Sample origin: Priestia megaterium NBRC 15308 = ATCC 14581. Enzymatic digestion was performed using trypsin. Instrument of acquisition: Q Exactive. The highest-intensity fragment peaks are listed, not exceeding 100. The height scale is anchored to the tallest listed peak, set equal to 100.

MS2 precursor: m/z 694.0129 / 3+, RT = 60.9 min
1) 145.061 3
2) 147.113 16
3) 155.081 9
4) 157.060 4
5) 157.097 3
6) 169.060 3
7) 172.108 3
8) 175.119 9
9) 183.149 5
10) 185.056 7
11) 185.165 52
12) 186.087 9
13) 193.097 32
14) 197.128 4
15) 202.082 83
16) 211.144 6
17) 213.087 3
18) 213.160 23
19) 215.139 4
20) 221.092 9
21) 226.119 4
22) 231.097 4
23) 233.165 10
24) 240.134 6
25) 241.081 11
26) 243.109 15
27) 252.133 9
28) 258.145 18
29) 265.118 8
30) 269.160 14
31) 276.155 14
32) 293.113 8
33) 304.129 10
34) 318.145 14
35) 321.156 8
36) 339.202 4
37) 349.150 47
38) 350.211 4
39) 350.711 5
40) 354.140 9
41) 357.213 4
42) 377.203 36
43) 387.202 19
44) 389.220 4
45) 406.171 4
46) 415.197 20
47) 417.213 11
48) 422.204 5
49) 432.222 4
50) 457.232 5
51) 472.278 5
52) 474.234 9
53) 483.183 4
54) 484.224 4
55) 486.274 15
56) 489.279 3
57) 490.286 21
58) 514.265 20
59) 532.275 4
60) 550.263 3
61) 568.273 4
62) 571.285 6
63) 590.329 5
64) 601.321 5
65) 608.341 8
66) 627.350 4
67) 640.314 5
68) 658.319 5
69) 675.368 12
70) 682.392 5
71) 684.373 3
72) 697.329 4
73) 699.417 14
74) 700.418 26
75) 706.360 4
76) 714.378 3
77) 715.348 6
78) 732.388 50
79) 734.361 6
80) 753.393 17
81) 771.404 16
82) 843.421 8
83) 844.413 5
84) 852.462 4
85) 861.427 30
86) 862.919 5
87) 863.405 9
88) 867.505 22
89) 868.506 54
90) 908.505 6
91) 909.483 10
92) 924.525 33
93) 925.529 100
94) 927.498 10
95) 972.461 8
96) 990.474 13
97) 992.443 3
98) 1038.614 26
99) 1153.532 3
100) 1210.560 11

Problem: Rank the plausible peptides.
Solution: LVGSPPGYVGYEEGGQLTEK (prob. 0.99)

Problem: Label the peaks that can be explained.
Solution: 147.113 y1 | 185.165 a2 | 213.160 b2 | 243.109 int(GGQ) | 252.133 int(PPG) | 258.145 y2-H2O | 276.155 y2 | 318.145 int(PGY) | 339.202 b4-H2O | 357.213 b4 | 377.203 y3 | 415.197 int(PPGY) | 417.213 int(PGYV) | 472.278 y4-H2O | 474.234 int(PGYVG) | 490.286 y4 | 514.265 int(PPGYV) | 571.285 int(PPGYVG) | 590.329 b7-H2O | 601.321 y5-NH3 | 608.341 b7 | 675.368 y6 | 714.378 y7-H2O | 732.388 y7 | 753.393 b8-H2O | 771.404 b8 | 843.421 y8-H2O | 844.413 y8-NH3 | 852.462 b9-H2O | 861.427 y8 | 909.483 b10-H2O | 927.498 b10 | 972.461 y9-H2O | 990.474 y9 | 1153.532 y10 | 1210.560 y11
Probably mixed in: SNFIGPAPLSQVR (2+, m/z 693.38): 175.119 y1 | 202.082 b2 | 349.150 b3 | 489.279 y4 | 699.417 y6 | 867.505 y8 | 924.525 y9